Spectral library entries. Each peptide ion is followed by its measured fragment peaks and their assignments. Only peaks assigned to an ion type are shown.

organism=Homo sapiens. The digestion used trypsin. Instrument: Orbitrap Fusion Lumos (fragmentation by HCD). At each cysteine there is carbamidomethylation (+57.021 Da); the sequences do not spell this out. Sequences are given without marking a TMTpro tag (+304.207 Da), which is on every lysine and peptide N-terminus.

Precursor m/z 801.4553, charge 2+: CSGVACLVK
305.214 25 cleaved tag
437.251 8 a1
451.320 100 y1
465.245 42 b1
550.389 43 y2
552.278 13 b2
609.299 25 b3
663.472 29 y3
680.372 24 a4
708.367 63 b4
779.404 45 b5
792.449 6 p-H2O²⁺
823.504 37 y4
894.541 57 y5
911.441 12 a6
939.435 64 b6
993.609 6 y6
1024.524 13 a7
1050.630 16 y7
1052.519 69 b7
1123.592 11 a8
1137.662 25 y8
1151.587 79 b8
How sure: confident, 99%

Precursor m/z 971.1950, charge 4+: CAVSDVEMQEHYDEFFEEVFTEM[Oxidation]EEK
110.071 12 immonium H
120.081 100 immonium F
428.723 9 y4²⁺
451.320 99 y1
580.364 62 y2
691.394 19 y3-H2O
709.406 54 y3
792.444 14 y4-CH4SO
837.410 12 b5
856.444 16 y4
921.485 12 y5-CH4SO
934.913 15 b13²⁺
936.481 11 b6
985.484 15 y5
999.432 37 b14²⁺
999.932 62 b14²⁺ iso1
1065.524 14 b7
1066.528 14 b7 iso1
1072.964 33 b15²⁺
1073.467 61 b15²⁺ iso1
1086.534 13 y6
1211.016 9 b17²⁺
1275.545 20 b18²⁺
1276.044 50 b18²⁺ iso1
How sure: confident, 98%